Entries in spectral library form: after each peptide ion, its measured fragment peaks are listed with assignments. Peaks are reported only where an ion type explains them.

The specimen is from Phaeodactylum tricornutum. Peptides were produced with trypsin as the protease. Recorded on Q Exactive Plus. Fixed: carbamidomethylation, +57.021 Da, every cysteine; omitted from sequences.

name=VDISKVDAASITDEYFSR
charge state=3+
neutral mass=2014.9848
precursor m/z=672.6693
	173.13; 21 int. IS-CO
	175.12; 16 y1
	187.11; 12 a2
	201.12; 12 int. IS
	215.10; 19 b2
	215.14; 5 int. IT
	216.13; 11 int. SK
	217.08; 17 int. TD
	245.08; 7 int. DE
	245.12; 7 y2-NH3
	262.15; 13 y2
	316.15; 5 int. DIS
	346.12; 9 int. TDE
	392.19; 7 y3-NH3
	409.22; 23 y3
	415.22; 6 b4
	543.32; 8 b5
	572.28; 46 y4
	642.39; 7 b6
	683.31; 9 y5-H2O
	701.32; 56 y5
	816.35; 59 y6
	828.45; 10 b8
	899.48; 7 b9
	917.40; 100 y7
	968.50; 18 b10-H2O
	986.52; 17 b10
	1030.48; 13 y8
	1117.52; 14 y9
//
Assignment confidence: confident

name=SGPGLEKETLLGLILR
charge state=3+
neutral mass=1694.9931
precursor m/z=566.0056
	143.12; 9 int. GL-CO
	145.06; 5 b2
	155.08; 8 int. GP
	171.11; 7 int. GL
	175.12; 21 y1
	187.14; 8 int. TL-CO
	215.14; 8 int. TL
	243.13; 5 int. LE
	271.18; 9 y2-NH3
	284.20; 7 int. LLG
	288.20; 9 y2
	397.21; 6 int. PGLE
	401.29; 17 y3
	514.37; 12 y4
	571.39; 100 y5
	684.47; 49 y6
	797.57; 8 y7
	881.44; 7 b9-H2O
	898.61; 6 y8
	899.44; 13 b9
	1012.53; 13 b10
	1027.65; 6 y9
//
Assignment confidence: confident

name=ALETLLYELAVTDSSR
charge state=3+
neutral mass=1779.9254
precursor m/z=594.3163
	136.08; 50 Imm-Y
	143.12; 17 int. AV-CO
	157.13; 70 a2
	171.11; 6 int. AV
	175.12; 41 y1
	185.13; 41 b2
	187.14; 14 int. TL-CO
	201.12; 8 int. VT
	215.14; 18 int. TL
	293.11; 20 int. YE
	314.17; 6 b3
	326.17; 16 int. LET-H2O
	344.18; 6 int. LET
	349.18; 65 y3
	406.20; 8 int. LYE
	415.22; 6 b4
	464.21; 30 y4
	500.31; 6 a5
	510.29; 19 b5-H2O
	528.30; 8 b5
	565.26; 100 y5
	623.37; 8 b6-H2O
	641.39; 7 b6
	664.32; 74 y6
	735.36; 66 y7
	786.43; 6 b7-H2O
	848.44; 27 y8
	977.49; 19 y9
	1140.55; 8 y10
	1253.65; 6 y11
//
Assignment confidence: confident